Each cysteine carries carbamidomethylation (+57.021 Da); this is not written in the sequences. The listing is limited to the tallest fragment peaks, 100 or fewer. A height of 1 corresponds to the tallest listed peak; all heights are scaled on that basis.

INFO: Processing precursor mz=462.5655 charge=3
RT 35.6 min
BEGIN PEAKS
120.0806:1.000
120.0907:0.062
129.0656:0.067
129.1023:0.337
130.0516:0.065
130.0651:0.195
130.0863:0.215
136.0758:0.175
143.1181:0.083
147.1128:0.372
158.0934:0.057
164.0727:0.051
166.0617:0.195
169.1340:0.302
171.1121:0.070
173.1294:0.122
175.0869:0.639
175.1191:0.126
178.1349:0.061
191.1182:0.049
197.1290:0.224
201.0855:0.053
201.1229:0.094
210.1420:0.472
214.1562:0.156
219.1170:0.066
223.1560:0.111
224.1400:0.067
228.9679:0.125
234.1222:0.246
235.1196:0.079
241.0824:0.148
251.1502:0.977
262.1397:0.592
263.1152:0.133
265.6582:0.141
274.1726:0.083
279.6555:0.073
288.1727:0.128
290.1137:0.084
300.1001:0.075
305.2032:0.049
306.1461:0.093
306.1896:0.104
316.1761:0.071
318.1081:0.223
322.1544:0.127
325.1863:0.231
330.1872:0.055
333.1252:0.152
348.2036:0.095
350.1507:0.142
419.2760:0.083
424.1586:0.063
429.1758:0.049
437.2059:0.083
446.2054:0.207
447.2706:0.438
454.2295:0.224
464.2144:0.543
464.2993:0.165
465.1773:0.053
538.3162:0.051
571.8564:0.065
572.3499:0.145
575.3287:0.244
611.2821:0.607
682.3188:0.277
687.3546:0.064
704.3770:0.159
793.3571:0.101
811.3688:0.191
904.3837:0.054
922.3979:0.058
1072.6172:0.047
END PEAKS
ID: LHPVQEAFW[Oxidation]DK
Assignment confidence: 90%
Runners-up: n/a
Mods: oxidation on W9
Elemental formula: C65H92N16O18
Cleavages seen: 9 of 10
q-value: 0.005
Order not fixed by the main ion series: L1-H2
Peak labels: 147.1128 [y1], 262.1397 [y2], 464.2144 [y3], 611.2821 [y4], 306.1461 [y4^2+], 682.3188 [y5], 811.3688 [y6], 251.1502 [b2], 348.2036 [b3], 447.2706 [b4], 224.1400 [b4^2+], 575.3287 [b5], 288.1727 [b5^2+], 704.3770 [b6], 129.1023 [y1-H2O], 130.0863 [y1-NH3], 446.2054 [y3-H2O], 793.3571 [y6-H2O], 922.3979 [y7-NH3], 279.6555 [b5-NH3^2+], 687.3546 [b6-NH3], 223.1560 [a2], 419.2760 [a4], 169.1340 [internal PV-CO], 197.1290 [internal PV], 201.0855 [internal EA], 235.1196 [internal HP], 290.1137 [internal W[Oxidation]D-CO], 318.1081 [internal W[Oxidation]D], 322.1544 [internal FW[Oxidation]-CO], 325.1863 [internal PVQ], 350.1507 [internal FW[Oxidation]], 454.2295 [internal PVQE], 465.1773 [internal FW[Oxidation]D], 120.0806 [immonium F]

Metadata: Conditions of this sample: organism: Metallosphaera javensis; material: whole cells; treatment: none (host monoculture). Digest: trypsin. MS instrument: Orbitrap Exploris 480 | fragmentation: HCD.